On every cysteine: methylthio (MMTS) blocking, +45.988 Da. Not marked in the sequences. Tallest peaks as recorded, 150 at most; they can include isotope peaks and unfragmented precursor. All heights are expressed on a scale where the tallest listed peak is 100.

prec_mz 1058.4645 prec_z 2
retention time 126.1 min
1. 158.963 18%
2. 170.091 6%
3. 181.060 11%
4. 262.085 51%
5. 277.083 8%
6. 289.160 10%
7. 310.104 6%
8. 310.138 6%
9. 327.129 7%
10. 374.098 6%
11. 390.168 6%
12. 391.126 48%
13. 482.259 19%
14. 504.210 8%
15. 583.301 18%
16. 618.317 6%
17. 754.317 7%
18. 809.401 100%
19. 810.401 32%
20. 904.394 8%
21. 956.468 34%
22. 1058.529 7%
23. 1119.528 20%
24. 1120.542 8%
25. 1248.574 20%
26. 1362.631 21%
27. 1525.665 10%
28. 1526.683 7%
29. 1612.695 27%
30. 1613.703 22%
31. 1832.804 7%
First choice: NM[+15.9949]ELSYNEYFPETTSFK (very high, 99%)
PTMs: oxidation on M2
Error: +0.1 ppm
Share of listed intensity explained: 82%
Protein match: Vacuolar protein sorting-associated protein 74 (VPS74, Q06385)
Position in protein: 232-248
Measured neutral mass: 2114.914 Da
Residues whose order the peaks leave open: N1-M2, P11-E12, T14-K17
Ion assignments: y7 (809.401), b2 (262.085), b3 (391.126), y8 (956.468), y7 13C (810.401), y13 (1612.695), y13 13C (1613.703), y11 (1362.631), y9 (1119.528), y10 (1248.574), y4 (482.259), y5 (583.301), y12 (1525.665), b4 (504.210), y9 13C (1120.542), internal M[+15.9949]E (277.083), b3-CH4SO (327.129), internal M[+15.9949]EL (390.168), b3-NH3 (374.098)

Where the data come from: The sample was sourced from Saccharomyces cerevisiae. Sample conditions: material: whole cell lysate, affinity pulldown eluate; medium: YPD; time: mid-exponential phase. Proteolysis: trypsin. The spectra were recorded on Q Exactive.